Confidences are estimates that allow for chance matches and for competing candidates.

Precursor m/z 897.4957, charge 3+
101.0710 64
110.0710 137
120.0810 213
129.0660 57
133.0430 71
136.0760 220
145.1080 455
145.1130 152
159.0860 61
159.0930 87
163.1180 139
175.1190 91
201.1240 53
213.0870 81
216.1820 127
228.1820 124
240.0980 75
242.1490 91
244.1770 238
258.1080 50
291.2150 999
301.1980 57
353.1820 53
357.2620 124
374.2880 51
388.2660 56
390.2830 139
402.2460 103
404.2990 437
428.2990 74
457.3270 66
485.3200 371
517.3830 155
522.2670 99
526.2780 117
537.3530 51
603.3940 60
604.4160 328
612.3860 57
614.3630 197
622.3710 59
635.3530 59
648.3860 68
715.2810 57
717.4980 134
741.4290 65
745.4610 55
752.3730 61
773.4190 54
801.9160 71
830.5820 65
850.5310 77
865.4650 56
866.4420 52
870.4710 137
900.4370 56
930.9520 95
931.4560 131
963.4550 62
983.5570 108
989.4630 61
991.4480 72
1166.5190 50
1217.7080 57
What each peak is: 101.0710 = Imm-Q, 133.0430 = Imm-C(cam), 145.1080 = intact tag, 201.1240 = int. IS, 216.1820 = a1, 240.0980 = int. QE-H2O, 242.1490 = int. LQ, 244.1770 = b1, 258.1080 = int. QE, 291.2150 = y1, 357.2620 = b2, 402.2460 = int. K(+144.10)E, 404.2990 = y2, 457.3270 = a3, 485.3200 = b3, 517.3830 = y3, 604.4160 = y4, 612.3860 = int. PLK(+144.10)E, 614.3630 = b4, 717.4980 = y5, 741.4290 = int. PLK(+144.10)EE, 745.4610 = y10++, 801.9160 = b11++, 830.5820 = y6, 850.5310 = y12++, 866.4420 = b12++, 870.4710 = int. PLK(+144.10)EEE, 930.9520 = b13++, 931.4560 = b13++ iso1, 963.4550 = a7, 991.4480 = b7, 1217.7080 = y9
Candidate peptides:
#1 (+144.10)-VLQEC(+57.02)GC(+57.02)PLK(+144.10)EEELISLLK(+144.10)	very high
Theoretical neutral mass: 2689.4760 Da
Precursor error: -4.0 ppm
Share of listed intensity explained: 65%
Bond coverage: 15 of 18
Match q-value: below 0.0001
Taxon: Mus musculus

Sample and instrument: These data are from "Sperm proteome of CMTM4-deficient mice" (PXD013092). In terms of species, the sample is from Mus musculus. Conditions of this sample: material: sperm; itraq mix: Cmtm4 knockout and wild type. Peptides were produced with trypsin as the protease. Spectrometer: Q Exactive.